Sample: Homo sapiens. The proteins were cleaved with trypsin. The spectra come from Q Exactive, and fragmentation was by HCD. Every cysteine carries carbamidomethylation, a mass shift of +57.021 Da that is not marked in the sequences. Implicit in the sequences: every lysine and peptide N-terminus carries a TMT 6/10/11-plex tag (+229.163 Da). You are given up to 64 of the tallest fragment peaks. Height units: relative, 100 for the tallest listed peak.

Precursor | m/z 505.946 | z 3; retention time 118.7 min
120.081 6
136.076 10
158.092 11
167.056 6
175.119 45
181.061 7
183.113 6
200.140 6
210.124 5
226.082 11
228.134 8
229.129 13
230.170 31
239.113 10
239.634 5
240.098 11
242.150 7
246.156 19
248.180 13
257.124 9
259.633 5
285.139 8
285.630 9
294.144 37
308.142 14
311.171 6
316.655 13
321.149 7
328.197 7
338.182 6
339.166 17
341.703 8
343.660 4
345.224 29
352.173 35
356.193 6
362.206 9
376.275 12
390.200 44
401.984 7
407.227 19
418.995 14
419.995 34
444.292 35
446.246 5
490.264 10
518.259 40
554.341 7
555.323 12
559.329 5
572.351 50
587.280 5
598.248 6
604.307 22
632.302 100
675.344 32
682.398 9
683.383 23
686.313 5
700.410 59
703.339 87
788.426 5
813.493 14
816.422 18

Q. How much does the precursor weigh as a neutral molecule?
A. 1514.816 Da, from (m/z − 1.00728) × 3.

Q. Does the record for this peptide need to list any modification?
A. The answer is no.

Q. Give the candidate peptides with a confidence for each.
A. CQNALQQVVAR
Assignment confidence: very strong

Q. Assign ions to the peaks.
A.
mz,ion
175.119,y1
246.156,y2
345.224,y3
444.292,y4
572.351,y5
700.410,y6
813.493,y7
390.200,b1
518.259,b2
632.302,b3
703.339,b4
816.422,b5
158.092,y1-NH3
229.129,y2-NH3
328.197,y3-NH3
555.323,y5-NH3
683.383,y6-NH3
686.313,b4-NH3
362.206,a1
490.264,a2
604.307,a3
675.344,a4
788.426,a5
200.140,int. QV-CO
228.134,int. QV
242.150,int. LQ
257.124,int. QQ
356.193,int. QQV
230.170,cleaved tag

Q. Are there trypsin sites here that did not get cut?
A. No site was missed.

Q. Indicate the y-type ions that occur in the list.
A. y1, y2, y3, y4, y5, y6 and y7.

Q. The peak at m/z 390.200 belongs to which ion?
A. The ion b1 accounts for m/z 390.200: the first residue (C), charge 1+.